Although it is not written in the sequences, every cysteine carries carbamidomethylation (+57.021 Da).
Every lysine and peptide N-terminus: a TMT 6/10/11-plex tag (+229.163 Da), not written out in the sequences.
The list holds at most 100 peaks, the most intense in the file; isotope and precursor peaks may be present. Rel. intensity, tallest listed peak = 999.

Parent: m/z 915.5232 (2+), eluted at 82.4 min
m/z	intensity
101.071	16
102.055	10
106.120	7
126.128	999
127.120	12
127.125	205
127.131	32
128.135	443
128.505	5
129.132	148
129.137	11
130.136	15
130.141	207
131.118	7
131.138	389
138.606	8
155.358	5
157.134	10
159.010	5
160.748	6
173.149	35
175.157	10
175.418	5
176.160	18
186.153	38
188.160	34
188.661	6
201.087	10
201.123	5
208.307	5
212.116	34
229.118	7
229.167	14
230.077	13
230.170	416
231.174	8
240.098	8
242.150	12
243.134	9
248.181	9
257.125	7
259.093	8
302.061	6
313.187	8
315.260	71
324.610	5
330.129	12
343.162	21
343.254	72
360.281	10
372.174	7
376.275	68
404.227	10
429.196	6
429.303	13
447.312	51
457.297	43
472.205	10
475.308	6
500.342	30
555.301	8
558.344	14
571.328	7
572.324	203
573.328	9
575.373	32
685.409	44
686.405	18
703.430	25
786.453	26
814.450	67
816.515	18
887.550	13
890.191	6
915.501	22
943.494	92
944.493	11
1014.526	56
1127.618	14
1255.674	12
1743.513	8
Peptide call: LNDLEEALQQAK - very high
Monoisotopic mass: 1829.0300 Da; Error: +1.0 ppm; Share of listed intensity explained: 91%; Bonds covered: 11 of 11; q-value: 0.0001; Order not fixed by the main ion series: none
Interpreted peaks: 376.275 y1 +K, 447.312 y2 +A, 575.373 y3 +Q, 703.430 y4 +Q, 816.515 y5 +L, 887.550 y6 +A, 343.254 b1 +L, 457.297 b2 +N, 572.324 b3 +D, 685.409 b4 +L, 814.450 b5 +E, 943.494 b6 +E, 1014.526 b7 +A, 1127.618 b8 +L, 1255.674 b9 +Q, 558.344 y3-NH3, 555.301 b3-NH3, 315.260 a1, 429.303 a2, 786.453 a5, 915.501 a6, 201.087 int EA, 201.123 int DL-CO, 229.118 int DL, 230.077 int ND, 242.150 int LQ, 243.134 int LE, 257.125 int QQ, 259.093 int EE, 313.187 int ALQ, 330.129 int EEA, 343.162 int NDL, 372.174 int LEE, 472.205 int NDLE, 101.071 immonium Q, 102.055 immonium E, 230.170 intact tag, 126.128 tag reporter, 127.120 tag reporter, 127.125 tag reporter, 127.131 tag reporter, 128.135 tag reporter, 129.132 tag reporter, 129.137 tag reporter, 130.136 tag reporter, 130.141 tag reporter, 131.138 tag reporter, 231.174 intact tag iso1, 573.328 b3 iso1, 944.493 b6 iso1

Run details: Sample from Homo sapiens. Sample conditions: strain: HEK293; material: cell lysate; treatment: anti-myc co-immunoprecipitation (PMP22 bait); extract: anti-myc immunoprecipitate; method: TMT 6-plex, MudPIT LC-MS/MS. Protein digestion was performed with trypsin. Fragmentation: HCD.